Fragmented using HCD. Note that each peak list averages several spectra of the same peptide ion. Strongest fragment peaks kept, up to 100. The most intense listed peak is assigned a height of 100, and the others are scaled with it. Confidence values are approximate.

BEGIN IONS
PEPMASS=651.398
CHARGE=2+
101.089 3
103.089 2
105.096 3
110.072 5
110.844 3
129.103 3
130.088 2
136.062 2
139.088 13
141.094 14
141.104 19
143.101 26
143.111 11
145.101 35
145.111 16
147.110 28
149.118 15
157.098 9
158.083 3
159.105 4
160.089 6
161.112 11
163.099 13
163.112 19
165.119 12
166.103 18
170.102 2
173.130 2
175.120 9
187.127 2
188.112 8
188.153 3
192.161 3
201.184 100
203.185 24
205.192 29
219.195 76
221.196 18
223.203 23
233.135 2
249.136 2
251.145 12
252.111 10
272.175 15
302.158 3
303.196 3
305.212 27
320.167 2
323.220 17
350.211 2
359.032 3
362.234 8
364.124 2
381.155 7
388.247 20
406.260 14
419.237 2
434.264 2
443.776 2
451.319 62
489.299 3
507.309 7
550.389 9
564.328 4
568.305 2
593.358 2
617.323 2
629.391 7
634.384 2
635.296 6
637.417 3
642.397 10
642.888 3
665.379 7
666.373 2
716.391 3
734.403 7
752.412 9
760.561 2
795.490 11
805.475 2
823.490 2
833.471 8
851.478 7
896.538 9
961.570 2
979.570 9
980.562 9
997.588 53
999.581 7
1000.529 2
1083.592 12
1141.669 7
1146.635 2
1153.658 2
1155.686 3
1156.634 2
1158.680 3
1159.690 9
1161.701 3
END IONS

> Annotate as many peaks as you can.
451.32  y1 +K[iTRAQ8plex]
550.39  y2 +V
637.42  y3 +S
795.49  y5 +GT
896.54  y6 +T
406.26  b1 +[iTRAQ8plex]-T
507.31  b2 +T
564.33  b3 +G
665.38  b4 +T
752.41  b5 +S
851.48  b6 +V
489.30  b2-H2O
734.40  b5-H2O
833.47  b6-H2O
823.49  a6
642.40  parent-H2O^2
642.89  parent-NH3^2
305.21  intact tag
666.37  b4 M+1

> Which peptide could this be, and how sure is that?
[iTRAQ8plex]-TTGTSVK[iTRAQ8plex] (0.99)

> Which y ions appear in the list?
y1, y2, y3, y5 and y6.

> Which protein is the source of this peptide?
Uncharacterized lipoprotein YgeR (ygeR, Q46798), residues 56 to 62.